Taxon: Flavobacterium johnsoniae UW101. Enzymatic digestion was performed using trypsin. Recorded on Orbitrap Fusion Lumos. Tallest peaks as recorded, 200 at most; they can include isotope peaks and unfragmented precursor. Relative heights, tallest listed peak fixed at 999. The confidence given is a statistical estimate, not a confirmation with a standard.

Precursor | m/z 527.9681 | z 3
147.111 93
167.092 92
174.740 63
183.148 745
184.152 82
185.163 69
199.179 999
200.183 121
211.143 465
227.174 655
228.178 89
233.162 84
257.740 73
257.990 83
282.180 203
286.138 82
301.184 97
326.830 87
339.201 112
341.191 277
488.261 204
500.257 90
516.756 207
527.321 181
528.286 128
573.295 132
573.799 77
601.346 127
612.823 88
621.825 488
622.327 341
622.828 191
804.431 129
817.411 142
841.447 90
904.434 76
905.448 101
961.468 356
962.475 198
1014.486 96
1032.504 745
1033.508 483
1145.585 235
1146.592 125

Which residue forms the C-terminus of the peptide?
Lysine, i.e. K.

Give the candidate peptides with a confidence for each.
{"IIIPLAGSSEIFH(cam)K": "high, 85%", "other": "very low, 15%"}

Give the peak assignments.
| m/z | ion |
|---|---|
| 147.111 | y1 |
| 183.148 | int IP-CO |
| 184.152 | int IP-CO 13C |
| 199.179 | a2 |
| 200.183 | a2 13C |
| 211.143 | int IP |
| 227.174 | b2 |
| 228.178 | b2 13C |
| 282.180 | int PLA |
| 339.201 | int PLAG |
| 341.191 | y2 |
| 488.261 | y3 |
| 516.756 | y9²⁺ |
| 573.295 | y10²⁺ |
| 573.799 | y10²⁺ 13C |
| 601.346 | y4 |
| 612.823 | y11-H2O²⁺ |
| 621.825 | y11²⁺ |
| 622.327 | y11²⁺ 13C |
| 622.828 | y11²⁺ 13C2 |
| 817.411 | y6 |
| 904.434 | y7 |
| 961.468 | y8 |
| 962.475 | y8 13C |
| 1014.486 | y9-H2O |
| 1032.504 | y9 |
| 1033.508 | y9 13C |
| 1145.585 | y10 |
| 1146.592 | y10 13C |

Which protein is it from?
Nucleotidyl transferase (Fjoh_0349, A5FN27), residues 4 to 17.

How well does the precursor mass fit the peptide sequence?
theoretical_mz=527.9715; error=-6.4 ppm.

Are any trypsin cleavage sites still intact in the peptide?
Missed sites: 0.